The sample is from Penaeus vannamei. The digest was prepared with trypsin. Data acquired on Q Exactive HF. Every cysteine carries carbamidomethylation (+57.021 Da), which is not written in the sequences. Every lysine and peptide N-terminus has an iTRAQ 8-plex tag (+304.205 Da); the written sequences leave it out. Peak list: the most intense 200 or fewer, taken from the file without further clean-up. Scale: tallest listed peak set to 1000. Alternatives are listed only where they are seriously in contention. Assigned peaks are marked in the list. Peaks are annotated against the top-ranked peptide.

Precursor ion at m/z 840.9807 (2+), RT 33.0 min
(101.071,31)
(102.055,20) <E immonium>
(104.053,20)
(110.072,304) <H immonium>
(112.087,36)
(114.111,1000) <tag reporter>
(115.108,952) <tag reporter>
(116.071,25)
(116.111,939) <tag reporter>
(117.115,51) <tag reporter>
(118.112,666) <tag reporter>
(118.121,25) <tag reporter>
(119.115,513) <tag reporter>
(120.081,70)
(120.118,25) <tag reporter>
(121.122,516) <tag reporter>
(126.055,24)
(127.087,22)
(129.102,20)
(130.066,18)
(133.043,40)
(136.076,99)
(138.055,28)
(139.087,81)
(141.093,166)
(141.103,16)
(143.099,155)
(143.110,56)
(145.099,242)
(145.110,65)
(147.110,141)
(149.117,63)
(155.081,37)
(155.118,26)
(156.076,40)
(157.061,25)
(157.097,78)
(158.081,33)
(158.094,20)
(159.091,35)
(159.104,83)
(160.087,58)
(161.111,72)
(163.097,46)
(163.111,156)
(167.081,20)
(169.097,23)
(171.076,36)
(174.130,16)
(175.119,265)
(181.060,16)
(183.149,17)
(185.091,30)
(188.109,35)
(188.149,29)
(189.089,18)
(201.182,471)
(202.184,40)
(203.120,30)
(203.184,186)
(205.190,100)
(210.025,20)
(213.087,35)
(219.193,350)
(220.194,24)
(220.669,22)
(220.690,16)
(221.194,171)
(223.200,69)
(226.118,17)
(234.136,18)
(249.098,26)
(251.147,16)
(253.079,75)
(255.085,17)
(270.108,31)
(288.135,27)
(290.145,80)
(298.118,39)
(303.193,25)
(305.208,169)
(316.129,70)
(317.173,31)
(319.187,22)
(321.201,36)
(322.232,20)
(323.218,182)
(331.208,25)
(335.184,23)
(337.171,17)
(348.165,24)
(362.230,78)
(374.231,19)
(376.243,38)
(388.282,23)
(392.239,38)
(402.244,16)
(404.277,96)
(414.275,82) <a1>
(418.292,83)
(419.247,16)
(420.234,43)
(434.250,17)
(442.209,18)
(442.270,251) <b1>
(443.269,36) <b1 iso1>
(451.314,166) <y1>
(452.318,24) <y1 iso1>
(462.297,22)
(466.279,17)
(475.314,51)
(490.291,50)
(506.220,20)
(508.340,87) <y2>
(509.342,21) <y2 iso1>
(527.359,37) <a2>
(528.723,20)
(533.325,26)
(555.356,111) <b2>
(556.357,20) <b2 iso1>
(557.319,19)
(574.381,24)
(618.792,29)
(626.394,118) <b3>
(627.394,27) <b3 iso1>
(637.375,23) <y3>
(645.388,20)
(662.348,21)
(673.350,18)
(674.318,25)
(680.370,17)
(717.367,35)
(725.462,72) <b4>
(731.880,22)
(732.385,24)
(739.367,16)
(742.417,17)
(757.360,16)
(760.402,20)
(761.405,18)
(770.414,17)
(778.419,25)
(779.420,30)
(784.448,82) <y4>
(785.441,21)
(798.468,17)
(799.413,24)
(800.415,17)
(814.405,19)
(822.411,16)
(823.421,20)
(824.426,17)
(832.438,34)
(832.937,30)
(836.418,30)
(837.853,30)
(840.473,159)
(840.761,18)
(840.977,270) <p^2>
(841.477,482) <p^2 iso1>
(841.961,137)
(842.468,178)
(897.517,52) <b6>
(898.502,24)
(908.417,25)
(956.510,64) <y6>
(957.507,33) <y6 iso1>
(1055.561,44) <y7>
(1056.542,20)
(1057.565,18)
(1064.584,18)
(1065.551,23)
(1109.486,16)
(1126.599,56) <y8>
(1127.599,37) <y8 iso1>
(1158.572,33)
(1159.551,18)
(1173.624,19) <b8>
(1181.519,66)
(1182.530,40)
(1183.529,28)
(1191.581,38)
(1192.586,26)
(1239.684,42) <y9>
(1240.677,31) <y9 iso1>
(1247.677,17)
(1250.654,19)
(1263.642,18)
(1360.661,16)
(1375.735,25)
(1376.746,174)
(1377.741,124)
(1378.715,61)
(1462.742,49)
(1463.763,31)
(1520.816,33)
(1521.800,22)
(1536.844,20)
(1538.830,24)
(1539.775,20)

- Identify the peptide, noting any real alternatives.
  HLAVGDFEGK
Confidence: 0.99
Close rivals: none in contention

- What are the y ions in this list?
  y1, y2, y3, y4, y6, y7, y8 and y9.

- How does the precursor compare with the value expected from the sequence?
  The error is +0.7 ppm, given a calculated m/z of 840.9801.